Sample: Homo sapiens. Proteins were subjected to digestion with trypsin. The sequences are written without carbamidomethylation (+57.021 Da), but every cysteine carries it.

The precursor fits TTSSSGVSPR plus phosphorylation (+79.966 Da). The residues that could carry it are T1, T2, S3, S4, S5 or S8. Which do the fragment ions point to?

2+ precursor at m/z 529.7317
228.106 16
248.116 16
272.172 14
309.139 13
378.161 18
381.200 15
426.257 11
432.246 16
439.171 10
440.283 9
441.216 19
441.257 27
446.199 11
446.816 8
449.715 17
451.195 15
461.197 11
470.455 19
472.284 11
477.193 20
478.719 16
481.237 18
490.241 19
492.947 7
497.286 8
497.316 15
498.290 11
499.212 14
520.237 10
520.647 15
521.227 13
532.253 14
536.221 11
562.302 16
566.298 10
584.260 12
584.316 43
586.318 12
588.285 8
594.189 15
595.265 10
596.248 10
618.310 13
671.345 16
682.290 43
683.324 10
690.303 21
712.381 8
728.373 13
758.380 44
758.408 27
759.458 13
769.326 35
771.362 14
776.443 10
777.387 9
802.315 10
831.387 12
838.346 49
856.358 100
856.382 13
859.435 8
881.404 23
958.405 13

The modification is on S8: TTSSSGVS(ph)PR. The ion evidence from y3 at 439.171, b6 at 521.227 and y5 at 595.265 matches a modified S8 and not a modification on S5. When tested against b6 at 521.227, y5 at 595.265 and y6 at 682.290, the placement at S8 holds and the placement at S4 does not. Evidence: b6 at 521.227, y6 at 682.290 and y7 at 769.326. Fits S8. Does not fit S3.

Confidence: 99%
Explained peaks:
- y2, 272.172
- y3, 439.171
- y5-H3PO4, 497.286
- b6, 521.227
- y6-H3PO4, 584.316
- y5, 595.265
- y7-H3PO4, 671.345
- y6, 682.290
- y8-H3PO4, 758.380
- y7, 769.326
- y8-H2O, 838.346
- y8, 856.358
- y9-H3PO4, 859.435